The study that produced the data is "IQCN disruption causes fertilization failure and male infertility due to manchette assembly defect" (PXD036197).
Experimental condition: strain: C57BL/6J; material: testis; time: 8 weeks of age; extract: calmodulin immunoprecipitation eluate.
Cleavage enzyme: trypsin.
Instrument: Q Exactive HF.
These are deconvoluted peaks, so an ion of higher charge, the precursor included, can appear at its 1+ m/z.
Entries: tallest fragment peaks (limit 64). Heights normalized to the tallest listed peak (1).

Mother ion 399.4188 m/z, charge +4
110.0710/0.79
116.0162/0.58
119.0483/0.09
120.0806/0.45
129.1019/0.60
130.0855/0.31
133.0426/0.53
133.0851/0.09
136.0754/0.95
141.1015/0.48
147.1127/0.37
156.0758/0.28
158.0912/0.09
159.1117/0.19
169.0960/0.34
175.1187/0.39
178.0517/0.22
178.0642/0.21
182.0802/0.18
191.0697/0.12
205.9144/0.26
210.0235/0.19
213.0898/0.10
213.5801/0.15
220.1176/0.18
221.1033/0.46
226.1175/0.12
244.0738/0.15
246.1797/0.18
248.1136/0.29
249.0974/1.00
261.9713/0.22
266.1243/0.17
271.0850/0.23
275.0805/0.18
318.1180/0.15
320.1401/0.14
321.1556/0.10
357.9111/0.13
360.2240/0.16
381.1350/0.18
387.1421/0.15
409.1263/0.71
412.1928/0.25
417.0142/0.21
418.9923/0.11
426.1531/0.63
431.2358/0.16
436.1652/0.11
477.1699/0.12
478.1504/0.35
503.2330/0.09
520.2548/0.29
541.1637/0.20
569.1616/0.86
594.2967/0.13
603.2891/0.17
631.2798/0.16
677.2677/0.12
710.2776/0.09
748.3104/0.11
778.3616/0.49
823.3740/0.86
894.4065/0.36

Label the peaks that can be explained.
y1 at 147.1127; y2 at 246.1797; y3 at 360.2240; y4 at 520.2548; b2 at 266.1243; b3 at 426.1531; b3++ at 213.5801; y1-H2O at 129.1019; y1-NH3 at 130.0855; y4-NH3 at 503.2330; y5-H2O at 603.2891; y7-H2O at 823.3740; y7-H2O++ at 412.1928; y8-H2O at 894.4065; b2-H2O at 248.1136; b2-NH3 at 249.0974; b3-NH3 at 409.1263; b4-NH3 at 569.1616; int. PA-CO at 141.1015; int. PA at 169.0960; int. PAG at 226.1175; int. C(cam)N at 275.0805; imm. H at 110.0710; imm. C(cam) at 133.0426; imm. Y at 136.0754

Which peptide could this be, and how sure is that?
QHC(cam)C(cam)PAGYTC(cam)NVK
Est. probability: 0.99

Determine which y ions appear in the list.
y1, y2, y3 and y4.

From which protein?
Progranulin (Grn, P28798), residues 477 to 489.

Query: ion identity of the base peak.
m/z 249.0974 is identified as b2-NH3, representing the first 2 residues (QH), charge 1+ after loss of ammonia.

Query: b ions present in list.
b2 and b3.